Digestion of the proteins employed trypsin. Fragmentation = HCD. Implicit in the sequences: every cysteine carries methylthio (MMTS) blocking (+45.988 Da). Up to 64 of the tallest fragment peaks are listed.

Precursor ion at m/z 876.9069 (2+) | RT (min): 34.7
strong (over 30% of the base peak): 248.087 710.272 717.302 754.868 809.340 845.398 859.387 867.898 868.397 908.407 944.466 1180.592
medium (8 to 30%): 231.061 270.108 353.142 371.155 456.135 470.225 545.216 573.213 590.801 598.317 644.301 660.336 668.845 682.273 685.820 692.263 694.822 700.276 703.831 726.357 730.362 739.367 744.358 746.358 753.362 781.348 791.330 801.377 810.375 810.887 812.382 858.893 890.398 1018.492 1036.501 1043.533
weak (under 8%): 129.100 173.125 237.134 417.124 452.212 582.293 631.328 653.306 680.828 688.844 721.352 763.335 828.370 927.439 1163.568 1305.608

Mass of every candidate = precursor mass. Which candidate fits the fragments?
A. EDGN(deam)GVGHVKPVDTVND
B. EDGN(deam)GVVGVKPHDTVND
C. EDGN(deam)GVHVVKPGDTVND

Which one? C, EDGN(deam)GVHVVKPGDTVND. Series b and y, matched ions: 14 for A, 16 for B and 21 for C.

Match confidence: 0.99
Peaks accounted for: 248.087: y2+ | 717.302: y7+ | 845.398: y8+ | 944.466: y9+ | 1043.533: y10+ | 1180.592: y11+ | 590.801: y11++ | 668.845: y13++ | 726.357: y14++ | 754.868: y15++ | 812.382: y16++ | 417.124: b4+ | 573.213: b6+ | 710.272: b7+ | 809.340: b8+ | 908.407: b9+ | 1036.501: b10+ | 1305.608: b13+ | 653.306: b13++ | 703.831: b14++ | 753.362: b15++ | 231.061: y2-NH3+ | 545.216: y5-H2O+ | 700.276: y7-NH3+ | 828.370: y8-NH3+ | 927.439: y9-NH3+ | 1163.568: y11-NH3+ | 631.328: y12-H2O++ | 660.336: y13-NH3++ | 746.358: y15-NH3++ | 456.135: b5-H2O+ | 692.263: b7-H2O+ | 791.330: b8-H2O+ | 890.398: b9-H2O+ | 1018.492: b10-H2O+ | 644.301: b13-H2O++ | 694.822: b14-H2O++ | 744.358: b15-H2O++ | 801.377: b16-H2O++ | 682.273: a7+ | 781.348: a8+ | 867.898: precursor-H2O++ | 868.397: precursor-NH3++ | 237.134: int(VH) | 270.108: int(PGD) | 371.155: int(PGDT) | 470.225: int(PGDTV)